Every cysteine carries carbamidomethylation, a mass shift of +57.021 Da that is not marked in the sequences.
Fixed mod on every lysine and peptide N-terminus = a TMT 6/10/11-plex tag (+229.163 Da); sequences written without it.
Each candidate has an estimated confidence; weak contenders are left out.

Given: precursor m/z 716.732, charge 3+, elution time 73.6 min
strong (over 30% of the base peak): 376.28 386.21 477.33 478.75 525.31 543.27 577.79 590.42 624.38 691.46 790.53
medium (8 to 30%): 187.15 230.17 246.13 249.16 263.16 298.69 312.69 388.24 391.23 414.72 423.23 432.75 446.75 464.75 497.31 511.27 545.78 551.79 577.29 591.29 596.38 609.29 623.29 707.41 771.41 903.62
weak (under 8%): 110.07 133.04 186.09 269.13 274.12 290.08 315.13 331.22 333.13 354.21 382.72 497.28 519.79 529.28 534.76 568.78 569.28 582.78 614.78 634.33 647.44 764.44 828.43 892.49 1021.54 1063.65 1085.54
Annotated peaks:
376.28: y(1)
477.33: y(2)
590.42: y(3)
691.46: y(4)
790.53: y(5)
903.62: y(6)
1063.65: y(7)
331.22: b(1)
388.24: b(2)
525.31: b(3)
263.16: b(3) 2+
624.38: b(4)
312.69: b(4) 2+
771.41: b(5)
386.21: b(5) 2+
828.43: b(6)
414.72: b(6) 2+
478.75: b(7) 2+
1085.54: b(8)
543.27: b(8) 2+
623.29: b(9) 2+
707.41: b(5)-CH4SO
764.44: b(6)-CH4SO
892.49: b(7)-CH4SO
1021.54: b(8)-CH4SO
534.76: b(8)-NH3 2+
614.78: b(9)-NH3 2+
497.31: a(3)
596.38: a(4)
186.09: internal GQ
246.13: internal CI-CO
274.12: internal CI
290.08: internal EC
315.13: internal GQE
333.13: internal M(ox)GQ
110.07: Imm-H
133.04: Imm-C(cam)
230.17: intact tag
Suggested sequence: TGHVM(ox)GQECIVTITK
Match confidence: 0.99
Modifications: oxidation on M5
Chemical formula: C86[13C]8H160N22[15N]2O28S2
Calculated monoisotopic mass: 2147.1484 Da
Intensity explained: 75%
Bonds covered: 14 of 14
Source protein: Formate dehydrogenase (Dhaf_1509, B8FP36)
Measured neutral mass: 2147.174 Da

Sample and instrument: Taxonomy: Desulfitobacterium hafniense DCB-2. Conditions of this sample: strain: DCB-2; material: cells; extract: OFF-Gel peptide fraction; fraction: 09. Digested with trypsin. Instrument: Orbitrap Fusion Lumos; fragmentation: HCD.